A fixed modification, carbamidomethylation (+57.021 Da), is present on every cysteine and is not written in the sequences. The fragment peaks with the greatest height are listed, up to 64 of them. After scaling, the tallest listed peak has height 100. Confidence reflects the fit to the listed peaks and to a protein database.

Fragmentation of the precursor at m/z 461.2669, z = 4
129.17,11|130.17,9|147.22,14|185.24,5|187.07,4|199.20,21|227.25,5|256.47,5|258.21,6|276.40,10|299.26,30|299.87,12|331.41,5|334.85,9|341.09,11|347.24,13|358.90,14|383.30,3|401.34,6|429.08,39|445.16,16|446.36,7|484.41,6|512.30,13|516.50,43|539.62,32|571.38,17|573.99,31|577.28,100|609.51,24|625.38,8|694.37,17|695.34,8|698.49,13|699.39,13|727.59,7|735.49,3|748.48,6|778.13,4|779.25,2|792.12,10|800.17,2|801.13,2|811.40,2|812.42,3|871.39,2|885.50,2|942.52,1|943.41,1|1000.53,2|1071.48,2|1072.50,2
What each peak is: 147.22 y1 +K; 276.40 y2 +E; 347.24 y3 +A; 516.50 y9(2+); 573.99 y10(2+) +D; 609.51 y11(2+) +A; 539.62 y14(3+) +REL; 577.28 y15(3+) +L; 227.25 b2 +LL; 383.30 b3 +R; 512.30 b4 +E; 625.38 b5 +L; 811.40 b7 +AD; 748.48 b13(2+); 129.17 y1-H2O; 258.21 y2-H2O; 199.20 a2; 484.41 a4
Suggested sequence: LLRELADNRLTTVAEK 99%
Modifications: none | Matched intensity: 55% | Precursor neutral mass: 1841.038 Da | Order not fixed by the main ion series: N8-V13

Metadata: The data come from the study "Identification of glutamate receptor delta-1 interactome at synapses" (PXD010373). The sample analysed here came from Mus musculus. Sample conditions: strain: Swiss; material: brain synaptic membrane fraction; time: postnatal day 15; extract: immunoprecipitation, on-bead tryptic digest. The digesting enzyme was trypsin. Acquisition: HCD on Orbitrap Fusion Lumos. Fragment tolerance: 0.5 m/z.